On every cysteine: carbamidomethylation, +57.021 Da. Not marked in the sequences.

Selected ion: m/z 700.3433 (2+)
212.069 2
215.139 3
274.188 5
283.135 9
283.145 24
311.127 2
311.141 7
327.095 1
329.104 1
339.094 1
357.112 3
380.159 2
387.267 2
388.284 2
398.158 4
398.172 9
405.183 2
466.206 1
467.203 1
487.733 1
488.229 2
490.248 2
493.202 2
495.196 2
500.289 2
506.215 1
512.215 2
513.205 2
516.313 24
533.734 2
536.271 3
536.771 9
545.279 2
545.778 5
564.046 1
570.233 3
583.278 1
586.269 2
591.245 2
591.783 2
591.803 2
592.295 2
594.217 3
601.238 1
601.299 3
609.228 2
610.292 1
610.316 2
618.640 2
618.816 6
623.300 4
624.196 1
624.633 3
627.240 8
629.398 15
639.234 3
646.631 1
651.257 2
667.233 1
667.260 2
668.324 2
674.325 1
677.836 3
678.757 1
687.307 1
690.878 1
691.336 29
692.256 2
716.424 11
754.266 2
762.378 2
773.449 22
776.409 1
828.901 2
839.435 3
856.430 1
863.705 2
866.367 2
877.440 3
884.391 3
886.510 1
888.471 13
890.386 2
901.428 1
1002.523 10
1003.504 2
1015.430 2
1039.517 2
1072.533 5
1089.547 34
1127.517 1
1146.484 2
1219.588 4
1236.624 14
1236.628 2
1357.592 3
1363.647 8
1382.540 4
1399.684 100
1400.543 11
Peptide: YFSNDGSIEIVR
Assignment confidence: very strong, 99%
Chemical formula: C62H94N16O21
Mass error: -4.2 ppm
Backbone bonds with an ion: 10 of 11
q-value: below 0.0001
From protein: S-adenosylmethionine:tRNA ribosyltransferase-isomerase (queA, B2UQ15)
Protein positions: 72-83
Taxon: Akkermansia muciniphila
Residues the ladder does not order: V11-R12
Fragment annotation:
parent+	1399.68
y(10)+	1089.55
parent-H2O++	691.34
a(2)+	283.15
y(4)+	516.31
y(7)+	773.45
y(5)+	629.40
y(11)+	1236.62
y(8)+	888.47
y(6)+	716.42
y(9)+	1002.52
b(3)+	398.17
y(10)-NH3++	536.77
b(5)+	627.24
b(2)+	311.14
y(11)++	618.82
y(2)+	274.19
y(10)-NH3+	1072.53
y(11)-NH3+	1219.59
b(8)+	884.39
y(10)-H2O++	536.27
b(4)+	512.22
y(10)++	545.28
b(5)-H2O+	609.23
b(3)-H2O+	380.16
y(3)+	387.27
b(7)-NH3+	754.27
b(8)-H2O+	866.37
b(4)-NH3+	495.20
y(11)-NH3++	610.29
b(6)-NH3+	667.23

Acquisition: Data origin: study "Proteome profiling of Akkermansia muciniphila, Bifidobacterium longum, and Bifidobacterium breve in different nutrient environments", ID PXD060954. The biological material was derived from Akkermansia muciniphila ATCC BAA-835. Digestion of the proteins employed trypsin. Recorded on timsTOF Pro.